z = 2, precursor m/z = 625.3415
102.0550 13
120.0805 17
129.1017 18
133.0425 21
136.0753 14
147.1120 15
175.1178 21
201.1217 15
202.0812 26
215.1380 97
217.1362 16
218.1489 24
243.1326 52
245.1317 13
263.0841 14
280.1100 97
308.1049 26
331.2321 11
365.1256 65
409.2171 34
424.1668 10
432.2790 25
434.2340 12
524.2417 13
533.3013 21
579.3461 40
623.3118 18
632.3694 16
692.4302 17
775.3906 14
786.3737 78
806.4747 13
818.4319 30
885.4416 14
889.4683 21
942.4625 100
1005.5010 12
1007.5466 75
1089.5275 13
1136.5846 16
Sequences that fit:
1. LESNNIFTIAK: 0.99
PTMs: none
Molecular formula: C56H92N14O18
Theoretical neutral mass: 1248.6714 Da
Precursor error: -2.4 ppm
Explained intensity: 38%
Cleavages seen: 9 of 10
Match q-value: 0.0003
Observed mass: 1248.668 Da
Order not fixed by the main ion series: S3-N4
Peak assignments: y1 = 147.1120, y2 = 218.1489, y3 = 331.2321, y4 = 432.2790, y5 = 579.3461, y6 = 692.4302, y7 = 806.4747, y9 = 1007.5466, y10 = 1136.5846, b2 = 243.1326, y1-18 = 129.1017, y2-17 = 201.1217, a2 = 215.1380, E immonium = 102.0550, F immonium = 120.0805

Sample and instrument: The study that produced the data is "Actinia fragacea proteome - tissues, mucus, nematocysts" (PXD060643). Taxon: Actinia fragacea. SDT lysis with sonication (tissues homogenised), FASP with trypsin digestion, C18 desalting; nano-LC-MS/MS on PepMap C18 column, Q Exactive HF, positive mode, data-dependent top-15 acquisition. Peptides were produced with trypsin as the protease. Acquisition: HCD on Q Exactive HF.